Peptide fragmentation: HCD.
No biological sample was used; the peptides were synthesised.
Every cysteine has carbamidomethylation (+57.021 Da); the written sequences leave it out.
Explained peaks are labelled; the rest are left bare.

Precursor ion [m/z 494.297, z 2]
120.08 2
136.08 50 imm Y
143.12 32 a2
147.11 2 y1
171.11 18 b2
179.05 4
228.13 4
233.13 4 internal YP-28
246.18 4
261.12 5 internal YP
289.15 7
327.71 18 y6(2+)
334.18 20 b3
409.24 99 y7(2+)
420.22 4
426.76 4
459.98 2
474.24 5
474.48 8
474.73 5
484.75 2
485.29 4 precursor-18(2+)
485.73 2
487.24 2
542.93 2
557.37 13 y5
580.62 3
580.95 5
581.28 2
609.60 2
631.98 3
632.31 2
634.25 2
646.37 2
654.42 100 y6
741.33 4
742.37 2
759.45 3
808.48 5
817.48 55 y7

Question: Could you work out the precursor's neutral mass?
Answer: The m/z less the proton mass (1.00728), all multiplied by 2, is 986.579 Da.

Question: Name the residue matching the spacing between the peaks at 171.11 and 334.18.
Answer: The two peaks differ by 163.07; this matches tyrosine (Y), residue mass 163.06.

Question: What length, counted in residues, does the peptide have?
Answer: Length: 9 residues.

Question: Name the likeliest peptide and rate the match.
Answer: GIYPPLLSK (0.95)

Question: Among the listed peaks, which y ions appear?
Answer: y1, y5, y6 and y7.

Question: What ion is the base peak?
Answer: m/z: 654.42 | Ion: y6 | Description: the last 6 residues (PPLLSK), charge 1+

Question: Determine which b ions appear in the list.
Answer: b2 and b3.